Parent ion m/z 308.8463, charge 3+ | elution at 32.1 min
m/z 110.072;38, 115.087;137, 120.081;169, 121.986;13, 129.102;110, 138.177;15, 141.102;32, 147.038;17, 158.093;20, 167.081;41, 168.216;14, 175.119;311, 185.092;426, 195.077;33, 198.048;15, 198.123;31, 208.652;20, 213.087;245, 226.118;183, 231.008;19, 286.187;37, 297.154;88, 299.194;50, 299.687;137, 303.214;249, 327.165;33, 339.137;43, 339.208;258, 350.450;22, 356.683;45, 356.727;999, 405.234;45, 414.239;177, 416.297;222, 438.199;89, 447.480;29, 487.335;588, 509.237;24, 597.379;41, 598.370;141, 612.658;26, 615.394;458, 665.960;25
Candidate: PDPQALKR, probability 99%
Formula: C40H69N13O12
Share of listed intensity explained: 79%
Bonds covered: 7 of 7
Source protein: Progranulin (GRN, P28799)
Protein positions: 355-362
Observed mass: 923.517 Da
Residues whose order the peaks leave open: none
Fragment annotation:
m/z 110.072;38 "n/a", 115.087;137 "n/a", 120.081;169 "n/a", 121.986;13 "n/a", 129.102;110 "n/a", 138.177;15 "n/a", 141.102;32 "n/a", 147.038;17 "n/a", 158.093;20 "y1-NH3", 167.081;41 "n/a", 168.216;14 "n/a", 175.119;311 "y1", 185.092;426 "a2", 195.077;33 "b2-H2O", 198.048;15 "n/a", 198.123;31 "PQ-CO internal", 208.652;20 "y3++", 213.087;245 "b2", 226.118;183 "PQ internal", 231.008;19 "n/a", 286.187;37 "y2-NH3", 297.154;88 "PQA internal", 299.194;50 "n/a", 299.687;137 "y5-NH3++", 303.214;249 "y2", 327.165;33 "n/a", 339.137;43 "n/a", 339.208;258 "n/a", 350.450;22 "n/a", 356.683;45 "n/a", 356.727;999 "y6++", 405.234;45 "y7-H2O++", 414.239;177 "y7++", 416.297;222 "y3", 438.199;89 "b4", 447.480;29 "n/a", 487.335;588 "y4", 509.237;24 "b5", 597.379;41 "n/a", 598.370;141 "y5-NH3", 612.658;26 "n/a", 615.394;458 "y5", 665.960;25 "n/a"

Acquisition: Organism: Homo sapiens. Frag. method: HCD.